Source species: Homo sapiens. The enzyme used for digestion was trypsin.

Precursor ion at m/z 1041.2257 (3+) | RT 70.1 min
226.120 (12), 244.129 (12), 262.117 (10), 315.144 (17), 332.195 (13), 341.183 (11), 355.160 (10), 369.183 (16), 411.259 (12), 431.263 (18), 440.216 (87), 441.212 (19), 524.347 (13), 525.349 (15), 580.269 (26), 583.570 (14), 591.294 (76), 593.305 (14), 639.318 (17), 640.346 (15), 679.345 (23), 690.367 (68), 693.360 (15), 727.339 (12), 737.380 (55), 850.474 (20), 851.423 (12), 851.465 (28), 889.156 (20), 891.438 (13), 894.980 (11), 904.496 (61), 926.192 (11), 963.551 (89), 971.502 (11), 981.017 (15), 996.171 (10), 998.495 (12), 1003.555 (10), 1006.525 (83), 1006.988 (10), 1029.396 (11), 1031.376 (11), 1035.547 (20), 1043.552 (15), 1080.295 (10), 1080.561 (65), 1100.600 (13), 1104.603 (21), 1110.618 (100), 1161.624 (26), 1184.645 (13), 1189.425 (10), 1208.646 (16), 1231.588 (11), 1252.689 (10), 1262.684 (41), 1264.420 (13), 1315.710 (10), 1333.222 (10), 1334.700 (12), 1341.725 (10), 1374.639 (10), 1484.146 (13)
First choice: [+57.0215]-DPVAPTVLIFPPAADQVATGTVTIVC[+57.0215]VANK 0.65 or D[+57.0215]PVAPTVLIFPPAADQVATGTVTIVC[+57.0215]VANK 0.05
Peak labels (best match):
| m/z | ion |
|---|---|
| 1110.618 | b10 |
| 963.551 | b9 |
| 440.216 | b4 |
| 1006.525 | y20^2+ |
| 591.294 | y5 |
| 690.367 | y6 |
| 904.496 | y8 |
| 737.380 | b7 |
| 1262.684 | y12 |
| 1161.624 | y11 |
| 1104.603 | y10 |
| 850.474 | b8 |
| 1035.547 | precursor-NH3^3+ |
| 431.263 | y4 |
| 369.183 | b3 |
| 332.195 | y3 |
| 524.347 | PTVLI internal |
| 1184.645 | y23-NH3^2+ |
| 244.129 | y2-NH3 |
| 411.259 | PTVL internal |
| 341.183 | a3 |
| 1315.710 | y13-H2O |
| 1333.222 | y26-NH3^2+ |
| 355.160 | PAAD internal |
| 1341.725 | y26^2+ |
| 1003.555 | y9 |